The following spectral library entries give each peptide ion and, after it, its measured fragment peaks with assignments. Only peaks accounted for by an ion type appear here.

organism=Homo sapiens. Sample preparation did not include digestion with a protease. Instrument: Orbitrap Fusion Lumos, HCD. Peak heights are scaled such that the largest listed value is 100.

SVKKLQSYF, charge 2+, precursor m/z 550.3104
120.081	62	immonium F
136.076	49	immonium Y
159.113	100	a2
166.086	52	y1
169.097	6	b2-H2O
187.108	28	b2
223.108	23	internal SY-CO
242.150	6	internal LQ
251.103	14	internal SY
329.149	18	y2
448.749	7	y7-NH3++
457.260	19	y7++
458.768	12	b8-H2O++
467.772	13	b8++
506.797	6	y8++
556.385	13	b5
684.447	15	b6
771.476	9	b7
785.421	21	y6
895.510	8	y7-H2O
913.515	57	y7
934.536	13	b8
Match confidence: 0.99